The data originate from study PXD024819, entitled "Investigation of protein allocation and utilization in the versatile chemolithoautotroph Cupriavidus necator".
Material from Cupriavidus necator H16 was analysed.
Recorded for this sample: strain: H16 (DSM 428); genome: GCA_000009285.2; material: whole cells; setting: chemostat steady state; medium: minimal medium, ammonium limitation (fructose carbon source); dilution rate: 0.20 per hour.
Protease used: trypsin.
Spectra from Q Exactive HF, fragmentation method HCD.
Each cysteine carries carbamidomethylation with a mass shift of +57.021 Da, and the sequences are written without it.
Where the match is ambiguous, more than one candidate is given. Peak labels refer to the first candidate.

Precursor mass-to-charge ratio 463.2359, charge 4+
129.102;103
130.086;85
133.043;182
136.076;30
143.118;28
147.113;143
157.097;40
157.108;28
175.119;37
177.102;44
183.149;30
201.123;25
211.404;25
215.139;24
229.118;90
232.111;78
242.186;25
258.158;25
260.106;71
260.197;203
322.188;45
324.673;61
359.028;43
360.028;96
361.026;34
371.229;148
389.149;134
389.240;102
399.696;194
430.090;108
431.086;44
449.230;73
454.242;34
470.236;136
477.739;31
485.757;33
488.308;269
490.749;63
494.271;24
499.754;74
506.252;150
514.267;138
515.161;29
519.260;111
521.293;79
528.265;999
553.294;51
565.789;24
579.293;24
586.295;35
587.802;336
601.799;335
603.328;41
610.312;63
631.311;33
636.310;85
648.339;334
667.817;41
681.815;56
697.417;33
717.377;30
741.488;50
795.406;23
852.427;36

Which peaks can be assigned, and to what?
147.113 = y1, 260.197 = y2, 389.240 = y3, 488.308 = y4, 648.339 = y5, 324.673 = y5(2+), 795.406 = y6, 852.427 = y7, 258.158 = b2, 470.236 = b4, 399.696 = b7(2+), 449.230 = b8(2+), 499.754 = b9(2+), 528.265 = b10(2+), 601.799 = b11(2+), 681.815 = b12(2+), 129.102 = y1-H2O, 130.086 = y1-NH3, 242.186 = y2-H2O, 371.229 = y3-H2O, 631.311 = y5-NH3, 490.749 = b9-H2O(2+), 519.260 = b10-H2O(2+), 201.123 = int(VT), 229.118 = int(VE), 232.111 = int(CV-CO), 260.106 = int(CV), 389.149 = int(CVE), 133.043 = immonium C(cam)

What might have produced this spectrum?
1) RTPDGRDVTGFCVELK	high, 99%

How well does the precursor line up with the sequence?
Since the calculated m/z is 463.2361, the error works out to -0.4 ppm.